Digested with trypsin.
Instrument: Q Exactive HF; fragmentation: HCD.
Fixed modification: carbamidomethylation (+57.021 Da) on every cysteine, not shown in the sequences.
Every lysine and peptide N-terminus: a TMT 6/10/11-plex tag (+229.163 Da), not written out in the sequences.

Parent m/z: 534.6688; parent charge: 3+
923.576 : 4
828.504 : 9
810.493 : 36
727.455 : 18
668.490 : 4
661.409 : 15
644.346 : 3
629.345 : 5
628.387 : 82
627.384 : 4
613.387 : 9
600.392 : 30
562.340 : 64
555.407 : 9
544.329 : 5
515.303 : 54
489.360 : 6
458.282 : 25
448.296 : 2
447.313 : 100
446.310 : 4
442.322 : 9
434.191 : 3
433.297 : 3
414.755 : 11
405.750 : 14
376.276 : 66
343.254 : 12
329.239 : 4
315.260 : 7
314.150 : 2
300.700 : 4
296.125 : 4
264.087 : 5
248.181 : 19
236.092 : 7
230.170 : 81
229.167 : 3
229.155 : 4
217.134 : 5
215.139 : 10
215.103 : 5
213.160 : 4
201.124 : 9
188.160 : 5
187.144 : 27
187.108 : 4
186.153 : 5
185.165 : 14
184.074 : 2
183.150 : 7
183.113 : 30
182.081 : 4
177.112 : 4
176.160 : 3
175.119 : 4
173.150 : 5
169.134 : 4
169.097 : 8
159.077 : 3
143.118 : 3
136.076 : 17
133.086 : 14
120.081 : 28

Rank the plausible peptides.
LDGIVTLVDAK, probability 99%

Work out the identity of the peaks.
183.113 int VT-H2O
185.165 int IV-CO
187.108 int VD-CO
187.144 int TL-CO
201.124 int VT
213.160 int IV
215.103 int VD
215.139 int TL
230.170 whole tag
315.260 a(1)
343.254 b(1)
376.276 y(1)
447.313 y(2)
458.282 b(2)
515.303 b(3)
544.329 y(3)-H2O
562.340 y(3)
600.392 a(4)
628.387 b(4)
661.409 y(4)
727.455 b(5)
810.493 b(6)-H2O
828.504 b(6)
923.576 b(7)-H2O

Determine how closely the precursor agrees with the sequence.
That is an error of +2.5 ppm, since the calculated m/z is 534.6675.

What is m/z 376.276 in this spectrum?
Identity of m/z 376.276: y(1) - the last residue (K), charge 1+.

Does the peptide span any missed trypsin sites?
Zero missed sites.

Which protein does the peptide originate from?
CobW C-terminal domain-containing protein (EMIHUDRAFT_465373, R1BIX8), residues 140 to 150 (other genes whose proteins hold it: 3).